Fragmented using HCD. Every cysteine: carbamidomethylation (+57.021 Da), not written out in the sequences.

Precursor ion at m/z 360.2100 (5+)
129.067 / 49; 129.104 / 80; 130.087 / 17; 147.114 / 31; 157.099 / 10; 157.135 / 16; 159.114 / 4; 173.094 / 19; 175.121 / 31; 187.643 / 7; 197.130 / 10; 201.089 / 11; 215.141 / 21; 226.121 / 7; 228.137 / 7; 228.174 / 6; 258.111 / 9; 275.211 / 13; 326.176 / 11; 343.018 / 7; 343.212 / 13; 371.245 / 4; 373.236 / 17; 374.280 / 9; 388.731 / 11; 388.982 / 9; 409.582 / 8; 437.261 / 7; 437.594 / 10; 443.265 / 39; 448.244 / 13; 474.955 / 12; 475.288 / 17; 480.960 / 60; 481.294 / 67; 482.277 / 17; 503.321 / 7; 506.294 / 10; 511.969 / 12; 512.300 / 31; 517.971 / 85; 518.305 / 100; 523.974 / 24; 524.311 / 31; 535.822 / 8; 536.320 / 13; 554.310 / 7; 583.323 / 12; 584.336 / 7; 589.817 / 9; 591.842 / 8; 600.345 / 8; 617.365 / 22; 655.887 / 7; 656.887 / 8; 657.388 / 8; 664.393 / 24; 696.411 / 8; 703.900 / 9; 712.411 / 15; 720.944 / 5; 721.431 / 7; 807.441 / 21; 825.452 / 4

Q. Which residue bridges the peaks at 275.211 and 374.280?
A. That is a gap of 99.069, so it matches valine (V) (residue mass 99.068).

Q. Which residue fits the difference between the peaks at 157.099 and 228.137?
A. Delta = 71.038; match: alanine (A) (residue mass 71.037).

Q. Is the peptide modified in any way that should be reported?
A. The answer is no.

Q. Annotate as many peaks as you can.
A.
m/z 147.114: y1
m/z 275.211: y2
m/z 374.280: y3
m/z 187.643: y3++
m/z 503.321: y4
m/z 617.365: y5
m/z 373.236: y6++
m/z 535.822: y9++
m/z 409.582: y10+++
m/z 664.393: y11++
m/z 443.265: y11+++
m/z 720.944: y12++
m/z 480.960: y12+++
m/z 523.974: y13+++
m/z 157.099: b2
m/z 228.137: b3
m/z 130.087: y1-NH3
m/z 600.345: y5-NH3
m/z 655.887: y11-NH3++
m/z 807.441: b8-NH3
m/z 129.104: a2
m/z 258.111: internal GAE
m/z 326.176: internal PLD
m/z 371.245: internal LTR
m/z 482.277: internal RPLD
m/z 481.294: y12+++ isotope
m/z 524.311: y13+++ isotope

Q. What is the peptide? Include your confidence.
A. VGAELTRPLDKNEVKK, probability 90%

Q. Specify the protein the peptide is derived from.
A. ATP-dependent RNA helicase SUPV3L1, mitochondrial (SUPV3L1, Q8IYB8), residues 80 to 95.

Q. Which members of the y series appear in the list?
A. y1, y2, y3, y4, y5, y6, y9, y10, y11, y12 and y13.

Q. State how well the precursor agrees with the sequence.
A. The theoretical value, m/z 360.2104, yields a relative error of -1.1 ppm.

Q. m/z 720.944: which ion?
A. Identity of m/z 720.944: y12++ - the last 12 residues (LTRPLDKNEVKK), charge 2+.